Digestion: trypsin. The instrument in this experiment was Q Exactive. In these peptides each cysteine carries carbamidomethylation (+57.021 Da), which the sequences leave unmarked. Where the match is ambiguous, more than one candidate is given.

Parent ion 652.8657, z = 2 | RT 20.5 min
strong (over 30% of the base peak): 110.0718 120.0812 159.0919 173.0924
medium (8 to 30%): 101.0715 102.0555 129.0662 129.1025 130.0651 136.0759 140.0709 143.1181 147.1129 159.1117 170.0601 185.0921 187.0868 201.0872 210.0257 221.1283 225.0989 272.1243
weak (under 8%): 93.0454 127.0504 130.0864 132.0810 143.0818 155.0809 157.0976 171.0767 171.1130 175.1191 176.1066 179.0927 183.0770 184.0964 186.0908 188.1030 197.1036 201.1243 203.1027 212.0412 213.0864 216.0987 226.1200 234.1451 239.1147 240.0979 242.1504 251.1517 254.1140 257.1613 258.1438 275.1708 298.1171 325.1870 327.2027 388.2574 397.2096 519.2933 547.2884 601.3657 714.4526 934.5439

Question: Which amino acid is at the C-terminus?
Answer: That is lysine (K).

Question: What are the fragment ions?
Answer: 147.1129 y1; 275.1708 y2; 388.2574 y3; 601.3657 y6; 714.4526 y7; 934.5439 y9; 201.0872 b2; 272.1243 b3; 129.1025 y1-H2O; 130.0864 y1-NH3; 257.1613 y2-H2O; 258.1438 y2-NH3; 183.0770 b2-H2O; 254.1140 b3-H2O; 102.0555 a1; 173.0924 a2; 242.1504 internal AAV; 327.2027 internal LGGV; 101.0715 Q immonium; 136.0759 Y immonium

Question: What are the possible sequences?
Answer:
  EAAVGYLGGVIQK | almost certain, 99%

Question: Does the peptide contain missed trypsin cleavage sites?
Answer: Missed cleavages: none.